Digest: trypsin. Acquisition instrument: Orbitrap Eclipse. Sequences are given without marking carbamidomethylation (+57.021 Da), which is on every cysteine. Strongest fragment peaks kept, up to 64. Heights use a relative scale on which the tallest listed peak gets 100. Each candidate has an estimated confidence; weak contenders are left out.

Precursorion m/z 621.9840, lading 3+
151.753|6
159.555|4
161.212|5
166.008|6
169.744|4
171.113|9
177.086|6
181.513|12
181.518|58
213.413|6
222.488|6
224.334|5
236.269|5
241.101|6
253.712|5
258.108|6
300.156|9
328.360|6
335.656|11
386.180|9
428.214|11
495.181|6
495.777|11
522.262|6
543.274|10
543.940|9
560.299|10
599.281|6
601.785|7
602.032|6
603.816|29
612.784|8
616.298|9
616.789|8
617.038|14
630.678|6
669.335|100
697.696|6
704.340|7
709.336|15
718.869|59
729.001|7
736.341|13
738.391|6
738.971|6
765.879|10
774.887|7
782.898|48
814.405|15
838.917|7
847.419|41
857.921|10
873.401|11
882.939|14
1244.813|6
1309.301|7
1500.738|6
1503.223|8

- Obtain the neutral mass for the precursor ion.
  A neutral mass of 1862.930 Da follows from (m/z − 1.00728) × 3.

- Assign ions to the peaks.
  171.113 b2, 258.108 EQ internal, 300.156 b3, 428.214 b4, 495.777 y9^2+, 560.299 y10^2+, 603.816 y11^2+, 669.335 y12^2+, 718.869 y13^2+, 782.898 y14^2+, 847.419 y15^2+, 882.939 y16^2+

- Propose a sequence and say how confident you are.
  * VAEQVMSESGGVRVPYR | 99%

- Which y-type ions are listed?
  y9, y10, y11, y12, y13, y14, y15 and y16.